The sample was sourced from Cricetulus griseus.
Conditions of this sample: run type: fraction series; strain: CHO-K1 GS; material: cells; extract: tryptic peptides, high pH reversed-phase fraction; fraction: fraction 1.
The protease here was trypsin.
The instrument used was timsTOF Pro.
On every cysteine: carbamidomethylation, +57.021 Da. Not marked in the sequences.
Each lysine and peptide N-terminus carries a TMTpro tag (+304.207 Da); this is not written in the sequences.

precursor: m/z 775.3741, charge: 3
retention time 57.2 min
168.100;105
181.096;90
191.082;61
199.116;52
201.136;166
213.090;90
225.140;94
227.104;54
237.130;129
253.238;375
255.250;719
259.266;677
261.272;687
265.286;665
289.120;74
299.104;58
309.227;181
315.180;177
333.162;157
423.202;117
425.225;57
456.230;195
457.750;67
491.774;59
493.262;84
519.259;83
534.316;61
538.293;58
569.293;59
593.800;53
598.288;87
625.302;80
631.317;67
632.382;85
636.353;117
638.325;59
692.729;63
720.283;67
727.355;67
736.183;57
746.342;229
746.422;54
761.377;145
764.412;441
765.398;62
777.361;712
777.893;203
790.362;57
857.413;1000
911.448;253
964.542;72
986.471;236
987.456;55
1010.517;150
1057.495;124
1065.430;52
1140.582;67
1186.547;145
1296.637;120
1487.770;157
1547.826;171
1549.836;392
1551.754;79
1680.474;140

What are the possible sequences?
ETTQM(+15.99)VQEAEPESGSQPR
ID confidence: 99%
Alternatives: none found

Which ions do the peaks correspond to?
m/z 631.317: y(6)+
m/z 636.353: b(3)+
m/z 764.412: b(4)+
m/z 857.413: y(8)+
m/z 911.448: b(5)+
m/z 1010.517: b(6)+
m/z 1057.495: y(10)+
m/z 1186.547: y(11)+

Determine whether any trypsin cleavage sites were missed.
Count: 0.

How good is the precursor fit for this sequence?
Calculated m/z 775.3714 implies an error of +3.5 ppm.